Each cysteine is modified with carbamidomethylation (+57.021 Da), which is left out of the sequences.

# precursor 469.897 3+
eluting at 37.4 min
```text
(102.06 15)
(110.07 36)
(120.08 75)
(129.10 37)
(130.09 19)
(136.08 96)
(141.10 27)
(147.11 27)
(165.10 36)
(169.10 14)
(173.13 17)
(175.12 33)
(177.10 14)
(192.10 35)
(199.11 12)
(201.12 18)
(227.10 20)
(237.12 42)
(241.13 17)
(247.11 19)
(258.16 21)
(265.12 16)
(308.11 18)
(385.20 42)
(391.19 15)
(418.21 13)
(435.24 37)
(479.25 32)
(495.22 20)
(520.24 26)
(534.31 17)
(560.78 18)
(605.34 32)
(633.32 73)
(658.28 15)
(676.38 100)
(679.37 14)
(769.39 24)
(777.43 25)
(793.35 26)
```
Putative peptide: HLDEYASIASSSK
P(correct): 90%
Other possibilities: none
Modified residues: none
Molecular formula: C60H94N16O23
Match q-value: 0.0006
Source protein: Lysophosphatidylcholine acyltransferase 2 (LPCAT2, Q7L5N7)
Organism: Homo sapiens
Neutral mass: 1406.669 Da
Residues whose order the peaks leave open: H1-E4, S7-I8, A9-S12
Marked peaks: 102.06 -> imm. E, 110.07 -> imm. H, 129.10 -> y_1-18, 130.09 -> y_1-17, 136.08 -> imm. Y, 147.11 -> y_1, 479.25 -> y_5, 495.22 -> b_4, 658.28 -> b_5, 679.37 -> y_7
Apparently also in the isolation window: YTAAVPYR/2 at m/z 470.75, with 175.12 -> y_1, 265.12 -> b_2, 435.24 -> y_3, 534.31 -> y_4, 605.34 -> y_5, 676.38 -> y_6, 777.43 -> y_7

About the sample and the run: organism=Homo sapiens. Sample conditions: time: 3 h; method: label-free. For digestion, trypsin was used. Fragmentation type: HCD.